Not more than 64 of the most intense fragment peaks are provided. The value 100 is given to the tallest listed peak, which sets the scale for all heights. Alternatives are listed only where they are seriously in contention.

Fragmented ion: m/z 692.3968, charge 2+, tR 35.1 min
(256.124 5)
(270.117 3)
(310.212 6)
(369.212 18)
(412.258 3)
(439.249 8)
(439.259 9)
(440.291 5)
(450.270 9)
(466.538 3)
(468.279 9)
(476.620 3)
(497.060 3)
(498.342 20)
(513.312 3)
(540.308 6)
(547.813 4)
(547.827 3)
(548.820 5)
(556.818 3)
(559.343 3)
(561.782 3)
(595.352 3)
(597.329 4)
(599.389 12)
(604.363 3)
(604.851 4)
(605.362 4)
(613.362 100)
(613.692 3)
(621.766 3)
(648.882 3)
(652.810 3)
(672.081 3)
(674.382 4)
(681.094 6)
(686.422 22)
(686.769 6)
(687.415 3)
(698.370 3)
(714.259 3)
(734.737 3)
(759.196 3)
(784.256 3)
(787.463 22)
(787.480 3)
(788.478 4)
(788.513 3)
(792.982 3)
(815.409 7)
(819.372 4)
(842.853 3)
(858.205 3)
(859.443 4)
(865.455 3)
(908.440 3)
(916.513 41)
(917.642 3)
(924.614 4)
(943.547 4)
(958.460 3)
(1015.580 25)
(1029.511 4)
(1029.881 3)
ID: SAPLVETSTPLRL
Assignment confidence: 99%
Error: +1.5 ppm
Backbone bonds with an ion: 8 of 12
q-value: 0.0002
Species: Mus musculus
Order not shown by the fragments: P3-L4, P10-L13
Fragment assignments: [(498.342, "y4"), (599.389, "y5"), (686.422, "y6"), (787.463, "y7"), (916.513, "y8"), (1015.580, "y9"), (613.362, "y11^2"), (648.882, "y12^2"), (369.212, "b4"), (468.279, "b5"), (597.329, "b6"), (698.370, "b7"), (604.363, "y11-H2O^2"), (604.851, "y11-NH3^2"), (450.270, "b5-H2O"), (440.291, "a5"), (310.212, "internal PLV"), (439.259, "internal PLVE"), (540.308, "internal PLVET")]

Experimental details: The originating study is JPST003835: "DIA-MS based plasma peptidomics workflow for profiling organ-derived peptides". The sample material stems from Mus musculus. These are peptides measured without any protease digest. Which instrument? timsTOF HT.